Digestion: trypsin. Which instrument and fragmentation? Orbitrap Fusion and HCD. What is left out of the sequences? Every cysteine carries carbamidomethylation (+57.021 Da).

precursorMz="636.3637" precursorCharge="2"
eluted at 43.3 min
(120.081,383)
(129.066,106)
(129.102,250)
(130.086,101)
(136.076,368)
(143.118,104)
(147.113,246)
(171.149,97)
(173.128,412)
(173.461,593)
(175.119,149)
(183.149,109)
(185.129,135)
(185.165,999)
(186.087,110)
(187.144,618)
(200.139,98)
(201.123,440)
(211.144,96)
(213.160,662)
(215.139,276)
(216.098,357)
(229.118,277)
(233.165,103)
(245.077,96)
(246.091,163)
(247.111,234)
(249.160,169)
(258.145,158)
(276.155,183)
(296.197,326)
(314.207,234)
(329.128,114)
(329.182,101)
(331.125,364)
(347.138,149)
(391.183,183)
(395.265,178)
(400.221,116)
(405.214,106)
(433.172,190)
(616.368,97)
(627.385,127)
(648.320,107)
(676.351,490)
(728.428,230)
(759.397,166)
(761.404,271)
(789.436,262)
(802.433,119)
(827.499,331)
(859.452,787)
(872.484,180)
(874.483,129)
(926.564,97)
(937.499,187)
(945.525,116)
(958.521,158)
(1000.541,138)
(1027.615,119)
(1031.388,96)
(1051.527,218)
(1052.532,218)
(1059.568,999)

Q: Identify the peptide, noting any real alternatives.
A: IVTVGDAVEQIK, very high, 99%

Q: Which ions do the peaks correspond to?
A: 129.102 = y1-H2O; 130.086 = y1-NH3; 147.113 = y1; 185.165 = a2; 213.160 = b2; 258.145 = internal-TVG; 296.197 = b3-H2O; 314.207 = b3; 395.265 = b4-H2O; 616.368 = y5; 802.433 = y7; 859.452 = y8; 958.521 = y9; 1059.568 = y10

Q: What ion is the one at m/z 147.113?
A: m/z 147.113, ion y1, the last residue (K), charge 1+.